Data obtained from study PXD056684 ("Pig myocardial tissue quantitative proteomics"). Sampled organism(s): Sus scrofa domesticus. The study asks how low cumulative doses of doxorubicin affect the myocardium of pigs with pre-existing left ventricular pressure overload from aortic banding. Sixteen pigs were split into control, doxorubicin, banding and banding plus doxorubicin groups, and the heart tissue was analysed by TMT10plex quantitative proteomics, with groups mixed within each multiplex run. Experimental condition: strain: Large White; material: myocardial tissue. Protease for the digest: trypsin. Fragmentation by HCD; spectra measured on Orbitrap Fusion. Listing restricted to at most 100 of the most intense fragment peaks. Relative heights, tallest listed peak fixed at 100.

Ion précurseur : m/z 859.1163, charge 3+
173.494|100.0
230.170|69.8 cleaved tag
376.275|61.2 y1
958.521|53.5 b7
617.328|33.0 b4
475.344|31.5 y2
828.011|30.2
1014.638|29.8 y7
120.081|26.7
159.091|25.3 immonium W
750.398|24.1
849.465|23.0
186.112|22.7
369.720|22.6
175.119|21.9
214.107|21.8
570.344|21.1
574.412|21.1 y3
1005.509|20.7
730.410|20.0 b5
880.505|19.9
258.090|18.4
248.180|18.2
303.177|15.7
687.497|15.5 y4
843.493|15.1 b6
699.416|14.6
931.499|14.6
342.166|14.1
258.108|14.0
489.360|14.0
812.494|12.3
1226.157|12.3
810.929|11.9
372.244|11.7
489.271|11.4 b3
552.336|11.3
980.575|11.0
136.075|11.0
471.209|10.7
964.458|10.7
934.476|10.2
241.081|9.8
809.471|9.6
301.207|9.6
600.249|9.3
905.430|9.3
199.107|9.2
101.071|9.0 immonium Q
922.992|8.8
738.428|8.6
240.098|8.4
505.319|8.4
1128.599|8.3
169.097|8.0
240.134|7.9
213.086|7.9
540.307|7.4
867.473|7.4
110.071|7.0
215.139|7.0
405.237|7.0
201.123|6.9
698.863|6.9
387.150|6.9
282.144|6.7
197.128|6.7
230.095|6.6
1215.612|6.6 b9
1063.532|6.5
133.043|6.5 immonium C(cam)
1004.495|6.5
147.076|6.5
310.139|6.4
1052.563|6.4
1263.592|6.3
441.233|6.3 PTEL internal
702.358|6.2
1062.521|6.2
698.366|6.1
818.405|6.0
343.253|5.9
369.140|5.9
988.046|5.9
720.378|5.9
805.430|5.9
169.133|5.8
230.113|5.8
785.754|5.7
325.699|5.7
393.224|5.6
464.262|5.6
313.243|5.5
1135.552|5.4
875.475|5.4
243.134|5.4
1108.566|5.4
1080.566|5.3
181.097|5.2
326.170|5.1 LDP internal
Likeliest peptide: [+229.1629]-GMAQILDPC[+57.0215]WC[+57.0215]PTELVVK[+229.1629]
Confidence: 0.90
Competing matches: nothing close
Mods: a TMT 6/10/11-plex tag on the N-terminus, carbamidomethylation on C9, carbamidomethylation on C11 and a TMT 6/10/11-plex tag on K18
Molecular formula: C109[13C]8H189N25[15N]2O31S3
Precursor mass error: -5.6 ppm
Intensity explained: 31%
Cleavages seen: 11 of 17
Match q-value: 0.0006
Measured neutral mass: 2574.327 Da
Order not fixed by the main ion series: G1-A3, P8-C9, W10-C11, P12-E14